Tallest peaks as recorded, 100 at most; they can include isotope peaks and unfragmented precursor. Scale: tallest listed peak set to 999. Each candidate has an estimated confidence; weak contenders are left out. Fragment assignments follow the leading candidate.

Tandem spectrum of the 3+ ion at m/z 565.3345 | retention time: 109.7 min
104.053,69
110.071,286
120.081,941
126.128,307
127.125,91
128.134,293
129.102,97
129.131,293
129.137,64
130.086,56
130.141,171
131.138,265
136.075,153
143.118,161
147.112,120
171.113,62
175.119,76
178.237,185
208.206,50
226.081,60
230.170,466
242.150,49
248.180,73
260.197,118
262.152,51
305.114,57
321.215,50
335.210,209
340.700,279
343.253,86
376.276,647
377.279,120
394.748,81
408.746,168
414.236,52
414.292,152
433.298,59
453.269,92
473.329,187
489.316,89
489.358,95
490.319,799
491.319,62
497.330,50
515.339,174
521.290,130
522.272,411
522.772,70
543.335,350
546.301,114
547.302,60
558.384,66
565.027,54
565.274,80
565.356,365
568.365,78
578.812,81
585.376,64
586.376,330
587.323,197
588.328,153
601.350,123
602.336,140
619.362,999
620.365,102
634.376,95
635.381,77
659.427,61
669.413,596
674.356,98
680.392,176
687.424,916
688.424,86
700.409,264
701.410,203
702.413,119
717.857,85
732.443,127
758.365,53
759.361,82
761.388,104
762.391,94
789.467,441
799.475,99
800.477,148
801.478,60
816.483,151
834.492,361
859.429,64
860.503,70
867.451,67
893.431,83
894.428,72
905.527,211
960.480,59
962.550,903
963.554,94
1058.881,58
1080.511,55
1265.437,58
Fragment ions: 376.276 -> y1 +K(tmt), 490.319 -> y2 +N, 619.362 -> y3 +E, 732.443 -> y4 +I, 789.467 -> y5 +G, 860.503 -> y6 +A, 343.253 -> b1 +(tmt)-L, 414.292 -> b2 +A, 515.339 -> b3 +T, 586.376 -> b4 +A, 687.424 -> b5 +T, 834.492 -> b6 +F, 905.527 -> b7 +A, 962.550 -> b8 +G, 601.350 -> y3-18, 602.336 -> y3-17, 546.301 -> y8-17^2+, 497.330 -> b3-18, 568.365 -> b4-18, 669.413 -> b5-18, 816.483 -> b6-18, 558.384 -> a4, 659.427 -> a5, 143.118 -> int GI-28, 171.113 -> int GI, 242.150 -> int AGI, 120.081 -> Imm-F, 230.170 -> whole tag, 126.128 -> reporter, 127.125 -> reporter, 128.134 -> reporter, 129.131 -> reporter, 129.137 -> reporter, 130.141 -> reporter, 131.138 -> reporter, 377.279 -> y1 13C, 491.319 -> y2 13C, 620.365 -> y3 13C, 688.424 -> b5 13C, 963.554 -> b8 13C
Interpretation: (tmt)-LATATFAGIENK(tmt), 0.99
Modified residues: a TMT 6/10/11-plex tag on the N-terminus and a TMT 6/10/11-plex tag on K12
Molecular formula: C71[13C]8H130N16[15N]2O22
Precursor error: +0.0 ppm
Matched intensity: 61%
Bonds covered: 11 of 11
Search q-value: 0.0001
Species: Felis catus
Observed mass: 1692.982 Da
Residues the ladder does not order: none

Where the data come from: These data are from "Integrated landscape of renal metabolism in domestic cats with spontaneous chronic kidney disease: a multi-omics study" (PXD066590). The sample material stems from Felis catus. Sample details: material: kidney medulla. Proteins were proteolysed with trypsin. The mass spectrometer used for acquisition was Orbitrap Fusion Lumos.